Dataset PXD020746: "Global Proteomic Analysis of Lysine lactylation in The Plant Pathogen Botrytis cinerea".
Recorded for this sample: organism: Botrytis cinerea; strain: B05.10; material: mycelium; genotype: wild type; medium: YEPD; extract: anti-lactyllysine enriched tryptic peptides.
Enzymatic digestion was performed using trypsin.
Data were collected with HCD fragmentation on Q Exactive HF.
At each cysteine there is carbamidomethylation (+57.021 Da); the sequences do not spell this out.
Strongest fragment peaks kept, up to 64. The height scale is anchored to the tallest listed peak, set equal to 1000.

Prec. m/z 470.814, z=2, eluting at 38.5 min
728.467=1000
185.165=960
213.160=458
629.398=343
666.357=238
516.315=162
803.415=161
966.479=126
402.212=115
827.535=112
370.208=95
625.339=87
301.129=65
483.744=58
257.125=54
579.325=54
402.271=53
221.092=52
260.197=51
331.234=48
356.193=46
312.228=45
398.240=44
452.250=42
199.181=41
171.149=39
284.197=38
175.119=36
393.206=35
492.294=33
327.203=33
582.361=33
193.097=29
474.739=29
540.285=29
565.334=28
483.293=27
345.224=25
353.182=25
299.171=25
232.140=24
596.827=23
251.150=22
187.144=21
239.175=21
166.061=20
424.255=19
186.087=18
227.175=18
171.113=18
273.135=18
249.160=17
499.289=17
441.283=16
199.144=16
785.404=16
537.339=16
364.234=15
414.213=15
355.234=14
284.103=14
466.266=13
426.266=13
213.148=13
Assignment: LVVLNAAIK (prob. 0.99)
PTMs: none
Formula: C44H81N11O11
Theoretical neutral mass: 939.6117 Da
Matched intensity: 66%
Cleavages seen: 7 of 8
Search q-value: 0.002
Precursor neutral mass: 939.613 Da
Order taken from the database: I8-K9
Interpreted peaks:
mz,ion
260.197,y(2)
331.234,y(3)
402.271,y(4)
516.315,y(5)
629.398,y(6)
728.467,y(7)
827.535,y(8)
213.160,b(2)
312.228,b(3)
499.289,y(5)-NH3
185.165,a(2)
171.149,internal-VV-CO
186.087,internal-NA
199.144,internal-VV
257.125,internal-NAA
299.171,internal-LNA
327.203,internal-VLN
370.208,internal-LNAA
398.240,internal-VLNA
Likely co-fragmented peptide: YGLIYHSSFIGR, charge 3, m/z 471.58; its peaks: y(1) 175.119, b(2) 221.092, y(2) 232.140, y(3) 345.224, y(4) 492.294, y(5) 579.325, y(6) 666.357, y(7) 803.415, y(8) 966.479